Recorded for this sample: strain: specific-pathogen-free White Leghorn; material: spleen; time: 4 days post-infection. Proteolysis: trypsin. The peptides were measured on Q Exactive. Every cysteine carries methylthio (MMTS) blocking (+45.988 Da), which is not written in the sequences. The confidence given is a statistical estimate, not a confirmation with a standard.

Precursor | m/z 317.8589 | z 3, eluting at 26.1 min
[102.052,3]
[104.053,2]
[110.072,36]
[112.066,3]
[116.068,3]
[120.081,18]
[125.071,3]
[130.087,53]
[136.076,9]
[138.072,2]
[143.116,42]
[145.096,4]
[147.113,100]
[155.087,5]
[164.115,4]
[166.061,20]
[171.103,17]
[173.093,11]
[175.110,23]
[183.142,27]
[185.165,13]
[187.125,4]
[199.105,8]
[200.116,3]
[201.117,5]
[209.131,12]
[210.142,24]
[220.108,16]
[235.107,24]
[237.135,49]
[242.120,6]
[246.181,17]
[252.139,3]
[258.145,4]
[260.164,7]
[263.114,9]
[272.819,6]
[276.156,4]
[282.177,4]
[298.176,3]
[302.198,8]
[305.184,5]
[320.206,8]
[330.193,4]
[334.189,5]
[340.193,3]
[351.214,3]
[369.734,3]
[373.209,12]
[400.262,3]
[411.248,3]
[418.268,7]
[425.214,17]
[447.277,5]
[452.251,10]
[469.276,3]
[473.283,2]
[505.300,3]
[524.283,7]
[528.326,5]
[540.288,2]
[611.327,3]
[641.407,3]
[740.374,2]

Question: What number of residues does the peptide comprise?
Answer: Length: 9 residues.

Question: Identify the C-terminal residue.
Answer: That is lysine (K).

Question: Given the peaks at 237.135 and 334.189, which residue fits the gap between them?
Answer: Gap: 97.054 | Match: proline (P) | Residue mass: 97.053

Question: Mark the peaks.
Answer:
- y(1), 147.113
- y(2), 246.181
- y(4), 418.268
- y(5), 505.300
- b(2), 237.135
- b(3), 334.189
- b(4), 447.277
- y(1)-NH3, 130.087
- y(4)-H2O, 400.262
- int PIS, 298.176
- int ISTA, 373.209
- immonium H, 110.072

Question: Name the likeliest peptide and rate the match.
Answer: VHPISTAVK (confidence 0.99)

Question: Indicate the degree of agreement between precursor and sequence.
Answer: The error is 0.0 ppm, given a calculated m/z of 317.8589.

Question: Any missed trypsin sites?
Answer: None.

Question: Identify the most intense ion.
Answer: m/z 147.113 corresponds to y(1), i.e. the last residue (K), charge 1+.